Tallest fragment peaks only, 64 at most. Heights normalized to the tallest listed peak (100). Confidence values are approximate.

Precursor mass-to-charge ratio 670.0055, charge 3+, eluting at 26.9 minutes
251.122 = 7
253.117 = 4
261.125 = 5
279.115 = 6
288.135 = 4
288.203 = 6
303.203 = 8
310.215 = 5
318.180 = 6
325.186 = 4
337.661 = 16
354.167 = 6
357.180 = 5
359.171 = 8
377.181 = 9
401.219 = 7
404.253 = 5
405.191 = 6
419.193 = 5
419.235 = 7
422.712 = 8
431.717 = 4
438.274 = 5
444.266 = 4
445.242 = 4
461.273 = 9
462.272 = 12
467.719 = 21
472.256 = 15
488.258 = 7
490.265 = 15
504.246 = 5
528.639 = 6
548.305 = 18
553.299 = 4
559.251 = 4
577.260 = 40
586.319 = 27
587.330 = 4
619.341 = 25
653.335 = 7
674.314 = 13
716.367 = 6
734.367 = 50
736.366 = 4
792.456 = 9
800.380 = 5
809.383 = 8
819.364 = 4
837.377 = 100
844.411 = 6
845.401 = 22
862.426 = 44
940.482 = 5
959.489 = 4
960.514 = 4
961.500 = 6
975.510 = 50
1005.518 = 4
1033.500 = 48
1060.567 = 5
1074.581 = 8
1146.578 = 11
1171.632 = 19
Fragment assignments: {"y3 +VGK": 303.203, "y4 +T": 404.253, "y5 +G": 461.273, "y6 +S": 548.305, "y7 +A": 619.341, "y8 +D": 734.367, "y9 +Q": 862.426, "y9^2+": 431.717, "y10 +L": 975.510, "y10^2+": 488.258, "y11 +V": 1074.581, "y12 +P": 1171.632, "y12^2+": 586.319, "b5": 577.260, "b6 +P": 674.314, "b6^2+": 337.661, "b7 +Y": 837.377, "b7^2+": 419.193, "b8^2+ +P": 467.719, "b9 +V": 1033.500, "b10 +L": 1146.578, "y8-NH3^2+": 359.171, "y9-H2O": 844.411, "y9-NH3": 845.401, "y9-H2O^2+": 422.712, "b5-H2O": 559.251, "b7-H2O": 819.364, "a7": 809.383, "internal-PY": 261.125, "internal-PVL": 310.215, "internal-PVLQ": 438.274, "internal-PVLQD": 553.299}
Candidate peptides:
1) KDEGFPYPVLQDASGTVGK - confident, 99%
Precursor error: -0.1 ppm
Matched intensity: 75%
Bonds covered: 12 of 18
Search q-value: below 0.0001
Source protein: Thioredoxin domain-containing protein (MXAN_0290, Q1DFK3)
Location: 106-124
Residues the ladder does not order: K1-F5, V17-K19

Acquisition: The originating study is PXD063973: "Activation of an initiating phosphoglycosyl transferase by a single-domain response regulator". Sample from Myxococcus xanthus DK 1622. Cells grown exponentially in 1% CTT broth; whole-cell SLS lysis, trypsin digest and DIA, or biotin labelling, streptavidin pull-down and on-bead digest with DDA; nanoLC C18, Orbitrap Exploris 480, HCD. The sample: strain: DK1622 background; material: cells. Proteins were proteolysed with trypsin. Instrument = Orbitrap Exploris 480; fragmentation = HCD.